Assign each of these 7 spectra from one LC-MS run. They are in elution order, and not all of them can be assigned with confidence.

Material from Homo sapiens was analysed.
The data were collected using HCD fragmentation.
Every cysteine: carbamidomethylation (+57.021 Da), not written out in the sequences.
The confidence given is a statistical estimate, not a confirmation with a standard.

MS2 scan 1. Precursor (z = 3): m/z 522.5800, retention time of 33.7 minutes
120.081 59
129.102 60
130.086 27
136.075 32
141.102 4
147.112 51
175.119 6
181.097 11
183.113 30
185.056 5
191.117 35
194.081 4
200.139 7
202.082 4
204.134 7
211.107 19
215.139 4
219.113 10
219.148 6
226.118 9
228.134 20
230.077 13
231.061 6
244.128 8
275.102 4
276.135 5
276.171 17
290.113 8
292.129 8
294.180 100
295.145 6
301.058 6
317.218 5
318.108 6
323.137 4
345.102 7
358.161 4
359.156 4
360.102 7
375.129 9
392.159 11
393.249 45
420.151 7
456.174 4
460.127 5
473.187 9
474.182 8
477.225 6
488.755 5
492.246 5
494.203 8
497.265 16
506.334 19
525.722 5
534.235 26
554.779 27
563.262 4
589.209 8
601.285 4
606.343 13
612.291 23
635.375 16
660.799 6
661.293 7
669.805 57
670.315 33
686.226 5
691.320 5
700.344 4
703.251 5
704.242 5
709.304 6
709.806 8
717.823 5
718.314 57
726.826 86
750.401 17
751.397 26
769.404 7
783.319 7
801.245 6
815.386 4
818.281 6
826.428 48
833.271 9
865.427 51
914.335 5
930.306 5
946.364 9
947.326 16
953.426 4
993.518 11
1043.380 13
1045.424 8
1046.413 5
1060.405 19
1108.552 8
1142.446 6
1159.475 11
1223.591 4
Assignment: LNDDDKDDEIVFK, firm, 99%
Share of listed intensity explained: 62%
Backbone bonds with an ion: 12 of 12
Protein match: MKI67 FHA domain-interacting nucleolar phosphoprotein (NIFK, Q9BYG3)
Protein's organism: Homo sapiens
Fragment assignments:
147.112	y1
294.180	y2
393.249	y3
506.334	y4
635.375	y5
750.401	y6
865.427	y7
993.518	y8
497.265	y8^2+
1108.552	y9
554.779	y9^2+
612.291	y10^2+
669.805	y11^2+
726.826	y12^2+
228.134	b2
1060.405	b9
129.102	y1-H2O
130.086	y1-NH3
276.171	y2-H2O
488.755	y8-NH3^2+
660.799	y11-H2O^2+
661.293	y11-NH3^2+
717.823	y12-H2O^2+
718.314	y12-NH3^2+
211.107	b2-NH3
914.335	b8-NH3
1043.380	b9-NH3
200.139	a2
202.082	ND-CO internal
230.077	ND internal
231.061	DD internal
244.128	DK internal
345.102	NDD internal
358.161	DEI internal
359.156	DDK internal
360.102	DDE internal
460.127	NDDD internal
473.187	DDEI internal
474.182	DDDK internal
120.081	imm(F)

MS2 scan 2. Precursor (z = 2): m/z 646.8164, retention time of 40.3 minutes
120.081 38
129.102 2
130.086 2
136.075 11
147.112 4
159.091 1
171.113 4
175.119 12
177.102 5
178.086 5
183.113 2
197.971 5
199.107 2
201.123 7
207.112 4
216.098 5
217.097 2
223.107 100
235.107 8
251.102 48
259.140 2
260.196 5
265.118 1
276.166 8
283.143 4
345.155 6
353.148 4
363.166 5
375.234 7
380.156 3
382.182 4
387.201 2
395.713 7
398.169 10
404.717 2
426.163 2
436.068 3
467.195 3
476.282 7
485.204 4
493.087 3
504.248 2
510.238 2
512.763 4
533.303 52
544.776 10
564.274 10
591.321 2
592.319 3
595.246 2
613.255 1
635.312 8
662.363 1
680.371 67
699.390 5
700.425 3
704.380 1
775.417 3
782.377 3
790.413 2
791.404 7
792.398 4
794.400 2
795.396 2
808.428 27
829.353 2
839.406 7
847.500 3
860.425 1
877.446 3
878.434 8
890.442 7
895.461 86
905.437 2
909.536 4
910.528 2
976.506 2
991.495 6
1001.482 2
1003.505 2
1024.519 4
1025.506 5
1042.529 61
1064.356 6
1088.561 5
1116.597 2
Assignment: SYFSQFGTVTR, firm, 99%
Share of listed intensity explained: 79%
Backbone bonds with an ion: 9 of 10
Protein match: MKI67 FHA domain-interacting nucleolar phosphoprotein (NIFK, Q9BYG3)
Protein's organism: Homo sapiens
Fragment assignments:
175.119	y1
276.166	y2
375.234	y3
476.282	y4
533.303	y5
680.371	y6
808.428	y7
404.717	y7^2+
895.461	y8
1042.529	y9
251.102	b2
398.169	b3
485.204	b4
613.255	b5
259.140	y2-NH3
662.363	y6-H2O
790.413	y7-H2O
791.404	y7-NH3
395.713	y7-H2O^2+
877.446	y8-H2O
878.434	y8-NH3
1024.519	y9-H2O
1025.506	y9-NH3
512.763	y9-H2O^2+
380.156	b3-H2O
467.195	b4-H2O
595.246	b5-H2O
223.107	a2
183.113	TV-H2O internal
201.123	TV internal
207.112	FS-CO internal
216.098	SQ internal
217.097	FS-H2O internal
235.107	FS internal
345.155	FSQ-H2O internal
363.166	FSQ internal
120.081	imm(F)
136.075	imm(Y)

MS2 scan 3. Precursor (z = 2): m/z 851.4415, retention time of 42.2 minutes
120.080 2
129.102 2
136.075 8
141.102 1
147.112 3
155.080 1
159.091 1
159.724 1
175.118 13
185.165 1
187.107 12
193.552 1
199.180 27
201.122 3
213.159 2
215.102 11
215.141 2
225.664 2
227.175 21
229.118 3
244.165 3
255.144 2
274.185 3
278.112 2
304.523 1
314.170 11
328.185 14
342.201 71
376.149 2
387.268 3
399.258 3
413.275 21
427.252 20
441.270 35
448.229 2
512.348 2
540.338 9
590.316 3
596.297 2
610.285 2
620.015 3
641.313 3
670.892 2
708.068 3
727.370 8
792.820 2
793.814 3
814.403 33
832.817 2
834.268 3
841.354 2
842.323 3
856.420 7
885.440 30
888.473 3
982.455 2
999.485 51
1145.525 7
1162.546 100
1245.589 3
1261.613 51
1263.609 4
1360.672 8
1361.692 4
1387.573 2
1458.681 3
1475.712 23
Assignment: LLDVVYLVWCHER, tentative, 55%; alternatively LLVDVYLVWCHER, speculative, 15%
These differ by one swap of neighbours.
Fragment assignments (first sequence):
175.118	y1
999.485	y7
1162.546	y8
1261.613	y9
1360.672	y10
1475.712	y11
227.175	b2
342.201	b3
441.270	b4
540.338	b5
982.455	y7-NH3
1145.525	y8-NH3
1458.681	y11-NH3
199.180	a2
413.275	a4
185.165	LV-CO internal
187.107	DV-CO internal
201.122	LD-CO internal
213.159	LV internal
215.102	DV internal
229.118	LD internal
314.170	DVV internal
328.185	LDV internal
427.252	LDVV internal
136.075	imm(Y)
159.091	imm(W)

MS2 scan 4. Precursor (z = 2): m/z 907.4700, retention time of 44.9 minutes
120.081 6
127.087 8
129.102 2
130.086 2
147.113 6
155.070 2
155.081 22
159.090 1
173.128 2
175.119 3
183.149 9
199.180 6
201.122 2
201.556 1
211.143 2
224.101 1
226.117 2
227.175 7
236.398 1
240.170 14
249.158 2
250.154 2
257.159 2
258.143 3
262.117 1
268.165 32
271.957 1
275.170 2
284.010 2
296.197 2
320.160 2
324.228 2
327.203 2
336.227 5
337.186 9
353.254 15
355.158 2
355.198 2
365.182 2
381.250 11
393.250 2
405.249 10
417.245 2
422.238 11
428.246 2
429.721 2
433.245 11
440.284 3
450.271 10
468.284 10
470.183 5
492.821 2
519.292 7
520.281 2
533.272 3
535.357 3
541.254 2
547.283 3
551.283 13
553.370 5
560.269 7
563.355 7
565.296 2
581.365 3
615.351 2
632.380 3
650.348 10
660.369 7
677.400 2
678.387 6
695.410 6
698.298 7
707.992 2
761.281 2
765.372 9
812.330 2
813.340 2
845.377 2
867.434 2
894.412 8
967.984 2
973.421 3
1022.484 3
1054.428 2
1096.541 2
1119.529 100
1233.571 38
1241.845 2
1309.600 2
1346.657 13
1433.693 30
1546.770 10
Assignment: GPILSLNPQEDVEFQK, firm, 99%
Share of listed intensity explained: 78%
Backbone bonds with an ion: 14 of 15
Protein match: MKI67 FHA domain-interacting nucleolar phosphoprotein (NIFK, Q9BYG3)
Protein's organism: Homo sapiens
Fragment assignments:
147.113	y1
275.170	y2
422.238	y3
551.283	y4
650.348	y5
765.372	y6
894.412	y7
1022.484	y8
1119.529	y9
560.269	y9^2+
1233.571	y10
1346.657	y11
1433.693	y12
1546.770	y13
155.081	b2
268.165	b3
381.250	b4
468.284	b5
581.365	b6
695.410	b7
129.102	y1-H2O
130.086	y1-NH3
257.159	y2-H2O
258.143	y2-NH3
533.272	y4-H2O
250.154	b3-H2O
450.271	b5-H2O
563.355	b6-H2O
677.400	b7-H2O
678.387	b7-NH3
127.087	a2
240.170	a3
353.254	a4
440.284	a5
553.370	a6
173.128	LS-CO internal
183.149	PI-CO internal
199.180	IL-CO internal
201.122	LS internal
211.143	PI internal
226.117	PQ internal
227.175	IL internal
324.228	PIL internal
355.158	PQE internal
698.298	PQEDVE internal
120.081	imm(F)

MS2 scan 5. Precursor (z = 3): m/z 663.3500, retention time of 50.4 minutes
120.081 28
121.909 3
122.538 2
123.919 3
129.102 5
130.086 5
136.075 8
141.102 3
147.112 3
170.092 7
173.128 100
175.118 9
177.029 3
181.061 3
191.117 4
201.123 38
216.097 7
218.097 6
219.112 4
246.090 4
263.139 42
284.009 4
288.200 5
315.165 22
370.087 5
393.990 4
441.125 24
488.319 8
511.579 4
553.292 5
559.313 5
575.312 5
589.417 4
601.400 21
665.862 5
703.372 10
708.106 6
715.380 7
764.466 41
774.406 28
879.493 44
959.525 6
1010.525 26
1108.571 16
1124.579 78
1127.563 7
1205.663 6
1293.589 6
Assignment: (+42.01)-YSSKRTVNMDYLSLLR, good, 90%
Share of listed intensity explained: 38%
Backbone bonds with an ion: 8 of 15
Protein match: Replication factor C subunit 1 (RFC1, P35251)
Protein's organism: Homo sapiens
Fragment assignments:
175.118	y1
288.200	y2
488.319	y4
601.400	y5
764.466	y6
879.493	y7
1010.525	y8
1124.579	y9
315.165	TVN internal
136.075	imm(Y)

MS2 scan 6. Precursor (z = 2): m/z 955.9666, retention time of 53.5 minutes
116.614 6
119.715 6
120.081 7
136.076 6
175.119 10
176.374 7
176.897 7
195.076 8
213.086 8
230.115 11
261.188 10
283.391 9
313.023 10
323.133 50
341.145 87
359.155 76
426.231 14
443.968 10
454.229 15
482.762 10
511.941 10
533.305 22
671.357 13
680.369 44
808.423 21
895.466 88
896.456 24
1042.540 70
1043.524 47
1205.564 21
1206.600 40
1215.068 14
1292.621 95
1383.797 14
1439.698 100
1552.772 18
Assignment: ETQIFSYFSQFGTVTR, firm, 99%
Share of listed intensity explained: 67%
Backbone bonds with an ion: 9 of 15
Protein match: MKI67 FHA domain-interacting nucleolar phosphoprotein (NIFK, Q9BYG3)
Protein's organism: Homo sapiens
Fragment assignments:
175.119	y1
533.305	y5
680.369	y6
808.423	y7
895.466	y8
1042.540	y9
1292.621	y11
1439.698	y12
1552.772	y13
359.155	b3
213.086	b2-H2O
341.145	b3-H2O
454.229	b4-H2O
230.115	TQ internal
120.081	imm(F)
136.076	imm(Y)

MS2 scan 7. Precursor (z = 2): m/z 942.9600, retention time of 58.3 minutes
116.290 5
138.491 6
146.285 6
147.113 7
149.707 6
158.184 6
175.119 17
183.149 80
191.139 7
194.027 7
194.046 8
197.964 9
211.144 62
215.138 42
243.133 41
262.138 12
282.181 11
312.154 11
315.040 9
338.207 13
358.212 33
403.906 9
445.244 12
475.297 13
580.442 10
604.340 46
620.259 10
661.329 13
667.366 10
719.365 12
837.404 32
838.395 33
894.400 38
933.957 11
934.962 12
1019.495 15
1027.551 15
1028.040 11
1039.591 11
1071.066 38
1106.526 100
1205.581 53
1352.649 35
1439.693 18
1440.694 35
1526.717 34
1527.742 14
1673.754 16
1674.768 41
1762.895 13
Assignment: PIFSSFVSNWDEATKR at M+1, good, 90%
Share of listed intensity explained: 56%
Backbone bonds with an ion: 11 of 15
Protein match: Ribosomal L1 domain-containing protein 1 (RSL1D1, O76021)
Protein's organism: Homo sapiens
Fragment assignments:
175.119	y1
475.297	y4
604.340	y5
719.365	y6
1019.495	y8
1106.526	y9
1205.581	y10
1352.649	y11
1439.693	y12
1526.717	y13
837.404	y14^2+
211.144	b2
358.212	b3
445.244	b4
661.329	b6-H2O
183.149	a2
933.957	parent-NH3^2+
1440.694	y12 isotope